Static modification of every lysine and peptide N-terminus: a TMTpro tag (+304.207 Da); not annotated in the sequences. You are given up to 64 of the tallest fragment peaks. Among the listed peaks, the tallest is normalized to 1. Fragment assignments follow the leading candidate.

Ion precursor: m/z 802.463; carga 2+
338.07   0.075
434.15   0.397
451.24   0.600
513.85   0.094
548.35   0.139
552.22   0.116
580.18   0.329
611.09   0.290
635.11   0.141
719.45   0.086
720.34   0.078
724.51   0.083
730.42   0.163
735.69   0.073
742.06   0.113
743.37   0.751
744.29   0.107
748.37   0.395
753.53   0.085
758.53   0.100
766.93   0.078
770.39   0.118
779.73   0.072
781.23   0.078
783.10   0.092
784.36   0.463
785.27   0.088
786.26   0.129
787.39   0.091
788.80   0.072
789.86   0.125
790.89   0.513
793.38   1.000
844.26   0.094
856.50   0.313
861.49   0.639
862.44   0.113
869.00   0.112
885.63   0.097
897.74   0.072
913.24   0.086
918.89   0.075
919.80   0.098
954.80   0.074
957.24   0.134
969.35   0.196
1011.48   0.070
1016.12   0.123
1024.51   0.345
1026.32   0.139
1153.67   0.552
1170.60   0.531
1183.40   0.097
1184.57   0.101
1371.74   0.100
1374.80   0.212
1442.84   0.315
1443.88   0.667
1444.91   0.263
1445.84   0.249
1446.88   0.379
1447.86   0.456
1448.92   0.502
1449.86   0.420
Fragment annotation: {"b1": 434.15, "y1": 451.24, "b3 or y7-H2O++": 548.35, "y2": 580.18, "b5-H2O": 730.42, "y3": 743.37, "y3 M+1": 744.29, "b5": 748.37, "precursor-H2O++": 793.38, "y4": 856.50, "b6": 861.49, "b6 M+1": 862.44, "b7": 1024.51, "b8": 1153.67, "y8": 1170.60}
Match: EGGSLIYEK, probability 0.99
Mods: only the fixed ones | Molecular formula: C60[13C]14H120N12[15N]4O22 | Intensity explained: 43% | Bond coverage: 5 of 8

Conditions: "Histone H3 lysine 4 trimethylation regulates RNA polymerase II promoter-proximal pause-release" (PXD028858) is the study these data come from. The sample was taken from Mus musculus. Sample conditions: strain: E14 embryonic stem cells, DPY30-mAID; material: cells; extract: immunoprecipitate; mixed conditions: vehicle (DMSO) 0 h and auxin 8 h; anti-RNA polymerase II and IgG control pull-downs. Protein cleavage by trypsin. How were the spectra acquired? On Orbitrap Fusion Lumos, using CID. The fragment scans are low resolution (about ±0.5 m/z).